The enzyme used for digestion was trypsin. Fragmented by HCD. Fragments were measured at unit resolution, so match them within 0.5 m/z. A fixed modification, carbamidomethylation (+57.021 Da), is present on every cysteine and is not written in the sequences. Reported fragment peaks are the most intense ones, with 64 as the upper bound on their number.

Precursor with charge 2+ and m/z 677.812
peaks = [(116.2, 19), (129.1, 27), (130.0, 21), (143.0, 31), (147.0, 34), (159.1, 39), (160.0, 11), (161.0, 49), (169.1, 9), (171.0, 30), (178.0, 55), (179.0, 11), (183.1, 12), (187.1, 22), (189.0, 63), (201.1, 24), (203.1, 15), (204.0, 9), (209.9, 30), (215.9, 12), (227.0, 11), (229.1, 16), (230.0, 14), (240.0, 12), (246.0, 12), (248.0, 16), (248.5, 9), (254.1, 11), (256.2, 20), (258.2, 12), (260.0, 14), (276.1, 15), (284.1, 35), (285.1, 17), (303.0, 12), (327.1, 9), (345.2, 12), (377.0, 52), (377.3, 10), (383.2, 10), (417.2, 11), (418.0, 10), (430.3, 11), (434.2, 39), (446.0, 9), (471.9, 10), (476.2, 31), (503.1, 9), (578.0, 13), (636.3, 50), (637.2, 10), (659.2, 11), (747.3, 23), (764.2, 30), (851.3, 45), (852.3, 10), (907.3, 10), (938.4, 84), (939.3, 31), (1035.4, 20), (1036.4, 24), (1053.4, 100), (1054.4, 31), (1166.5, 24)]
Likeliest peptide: STLDSSQCVTEK
How sure: 99%
Mods: only the fixed ones; Bonds covered: 10 of 11; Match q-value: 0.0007; Neutral mass: 1353.609 Da; Order taken from the database: S1-T2
Identified fragments: 147.0 is y1, 161.0 is a2, 171.0 is b2-H2O, 189.0 is b2, 276.1 is y2, 284.1 is b3-H2O, 377.0 is y3, 417.2 is b4, 476.2 is y4, 636.3 is y5, 637.2 is y5 isotope, 747.3 is y6-NH3, 764.2 is y6, 851.3 is y7, 852.3 is y7 isotope, 938.4 is y8, 939.3 is y8 isotope, 1035.4 is y9-H2O, 1036.4 is y9-NH3, 1053.4 is y9, 1054.4 is y9 isotope, 1166.5 is y10